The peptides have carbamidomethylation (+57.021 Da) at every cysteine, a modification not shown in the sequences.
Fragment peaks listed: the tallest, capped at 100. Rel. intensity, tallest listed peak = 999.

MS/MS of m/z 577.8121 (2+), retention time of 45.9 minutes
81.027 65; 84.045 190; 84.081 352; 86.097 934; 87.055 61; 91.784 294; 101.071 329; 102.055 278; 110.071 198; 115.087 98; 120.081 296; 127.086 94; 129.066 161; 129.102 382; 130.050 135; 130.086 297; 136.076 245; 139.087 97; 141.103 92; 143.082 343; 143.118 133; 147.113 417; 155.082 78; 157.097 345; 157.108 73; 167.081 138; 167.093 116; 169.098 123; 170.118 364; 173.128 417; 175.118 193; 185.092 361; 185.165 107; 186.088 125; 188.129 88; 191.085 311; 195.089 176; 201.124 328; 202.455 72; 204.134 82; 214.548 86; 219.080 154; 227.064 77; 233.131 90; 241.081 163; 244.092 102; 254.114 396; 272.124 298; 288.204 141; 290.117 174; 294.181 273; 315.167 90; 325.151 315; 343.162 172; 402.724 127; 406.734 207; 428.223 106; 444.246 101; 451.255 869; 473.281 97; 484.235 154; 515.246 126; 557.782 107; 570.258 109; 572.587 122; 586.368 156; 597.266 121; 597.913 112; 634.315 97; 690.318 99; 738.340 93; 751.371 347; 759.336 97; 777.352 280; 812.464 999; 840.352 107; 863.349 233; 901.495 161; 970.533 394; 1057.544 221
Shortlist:
- PSSAPELQAVR | confident
Precursor mass error: +0.4 ppm
Organism: Mus musculus
Neutral mass: 1153.610 Da
Peak labels: y1 = 175.118 | y4 = 473.281 | y5 = 586.368 | y7 = 812.464 | y7²⁺ = 406.734 | y9 = 970.533 | b2 = 185.092 | b3 = 272.124 | b4 = 343.162 | y1-H2O = 157.108 | b2-H2O = 167.081 | b3-H2O = 254.114 | b4-H2O = 325.151 | a2 = 157.097 | a4 = 315.167 | immonium E-H2O = 84.045 | immonium L/I = 86.097 | immonium Q = 101.071 | immonium E = 102.055

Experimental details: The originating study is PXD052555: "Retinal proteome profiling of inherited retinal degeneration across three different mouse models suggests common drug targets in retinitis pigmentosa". This one is from Mus musculus. Experimental condition: material: retina; genotype: Pde6b rd10 homozygous; health: retinitis pigmentosa model; time: postnatal day 38; setting: dark rearing to postnatal day 28, then cyclic light rearing for 9 days; sex: male. The digesting enzyme was trypsin. These are HCD spectra acquired on Q Exactive.